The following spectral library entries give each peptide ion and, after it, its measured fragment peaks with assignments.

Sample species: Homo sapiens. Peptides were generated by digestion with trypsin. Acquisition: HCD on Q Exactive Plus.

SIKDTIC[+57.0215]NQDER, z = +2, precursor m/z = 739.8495
1) 120.081; 53
2) 129.103; 1000
3) 130.087; 57
4) 136.076; 83
5) 147.113; 113
6) 173.129; 367 "a(2)+"
7) 175.119; 204 "y(1)+"
8) 199.108; 41
9) 201.124; 58 "b(2)+"
10) 209.092; 36
11) 226.119; 114
12) 227.103; 35
13) 231.080; 31
14) 239.115; 34
15) 243.145; 36
16) 244.130; 123
17) 247.144; 32
18) 251.151; 54
19) 259.075; 97
20) 261.156; 121
21) 278.153; 32
22) 298.140; 100
23) 304.162; 392 "y(2)+"
24) 316.151; 76
25) 328.097; 35
26) 331.139; 33
27) 346.108; 40
28) 349.152; 36
29) 379.202; 39
30) 401.148; 36
31) 403.730; 73
32) 411.134; 118
33) 424.219; 68
34) 429.144; 124
35) 443.746; 31
36) 444.247; 101 "b(4)+"
37) 452.257; 492
38) 458.260; 40 "int. IKDT"
39) 492.290; 34
40) 493.289; 44
41) 507.773; 46
42) 513.308; 34
43) 545.293; 40 "b(5)+"
44) 610.821; 85
45) 631.281; 37 "y(10)-NH3++"
46) 639.792; 235 "y(10)++"
47) 661.291; 73 "y(5)+"
48) 721.420; 34
49) 722.334; 33
50) 730.842; 34 "precursor-H2O++"
51) 731.339; 38 "precursor-NH3++"
52) 751.405; 37
53) 806.454; 115
54) 821.322; 259 "y(6)+"
55) 886.482; 57
56) 903.506; 436
57) 934.405; 137 "y(7)+"
58) 975.426; 37
59) 1025.603; 113
60) 1032.561; 32
61) 1035.454; 256 "y(8)+"
62) 1132.465; 34 "y(9)-H2O+"
63) 1150.481; 414 "y(9)+"
64) 1278.577; 134 "y(10)+"
Estimated confidence: 0.99